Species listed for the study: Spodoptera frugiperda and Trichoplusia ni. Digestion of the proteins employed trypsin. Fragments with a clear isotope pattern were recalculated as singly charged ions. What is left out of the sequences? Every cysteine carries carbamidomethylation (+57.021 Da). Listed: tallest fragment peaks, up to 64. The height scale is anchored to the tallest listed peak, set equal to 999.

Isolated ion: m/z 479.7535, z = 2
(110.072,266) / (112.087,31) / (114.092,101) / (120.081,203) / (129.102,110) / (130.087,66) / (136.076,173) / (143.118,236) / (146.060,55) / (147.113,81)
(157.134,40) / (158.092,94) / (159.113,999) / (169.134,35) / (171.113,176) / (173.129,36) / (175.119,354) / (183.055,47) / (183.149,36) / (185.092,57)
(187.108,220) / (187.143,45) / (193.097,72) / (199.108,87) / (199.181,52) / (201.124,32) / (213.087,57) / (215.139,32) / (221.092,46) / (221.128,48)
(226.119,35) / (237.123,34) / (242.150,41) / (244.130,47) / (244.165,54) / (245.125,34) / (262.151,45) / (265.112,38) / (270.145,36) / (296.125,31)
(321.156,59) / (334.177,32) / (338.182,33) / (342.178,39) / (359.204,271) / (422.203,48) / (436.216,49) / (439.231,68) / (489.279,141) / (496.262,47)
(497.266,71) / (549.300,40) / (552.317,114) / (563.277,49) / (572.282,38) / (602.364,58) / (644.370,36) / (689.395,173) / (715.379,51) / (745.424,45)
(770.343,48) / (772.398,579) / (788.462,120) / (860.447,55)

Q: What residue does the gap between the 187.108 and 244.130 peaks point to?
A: The gap equals 57.022 and corresponds to glycine (G), which has a residue mass of 57.021.

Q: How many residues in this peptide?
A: Residues: 8.

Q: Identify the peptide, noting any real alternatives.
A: SVGYLTYR [confident]

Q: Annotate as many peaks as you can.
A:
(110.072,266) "?" / (112.087,31) "imm(R-NH3)" / (114.092,101) "?" / (120.081,203) "?" / (129.102,110) "?" / (130.087,66) "?" / (136.076,173) "imm(Y)" / (143.118,236) "?" / (146.060,55) "?" / (147.113,81) "?"
(157.134,40) "?" / (158.092,94) "y1-NH3" / (159.113,999) "a2" / (169.134,35) "?" / (171.113,176) "?" / (173.129,36) "?" / (175.119,354) "y1" / (183.055,47) "?" / (183.149,36) "?" / (185.092,57) "?"
(187.108,220) "b2" / (187.143,45) "int(LT-CO)" / (193.097,72) "int(GY-CO)" / (199.108,87) "?" / (199.181,52) "?" / (201.124,32) "?" / (213.087,57) "?" / (215.139,32) "int(LT)" / (221.092,46) "int(GY)" / (221.128,48) "?"
(226.119,35) "b3-H2O" / (237.123,34) "?" / (242.150,41) "?" / (244.130,47) "b3" / (244.165,54) "?" / (245.125,34) "?" / (262.151,45) "?" / (265.112,38) "?" / (270.145,36) "?" / (296.125,31) "?"
(321.156,59) "y2-NH3" / (334.177,32) "int(GYL)" / (338.182,33) "y2" / (342.178,39) "?" / (359.204,271) "?" / (422.203,48) "y3-NH3" / (436.216,49) "?" / (439.231,68) "y3" / (489.279,141) "?" / (496.262,47) "?"
(497.266,71) "?" / (549.300,40) "?" / (552.317,114) "y4" / (563.277,49) "?" / (572.282,38) "?" / (602.364,58) "?" / (644.370,36) "?" / (689.395,173) "?" / (715.379,51) "y5" / (745.424,45) "?"
(770.343,48) "?" / (772.398,579) "y6" / (788.462,120) "?" / (860.447,55) "?"

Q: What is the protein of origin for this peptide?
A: DnaJ homolog subfamily C member 11 isoform X1 (LOC118262650, A0A9R0CV05, Spodoptera frugiperda), residues 265 to 272; the same sequence is also encoded elsewhere (other genes: 3).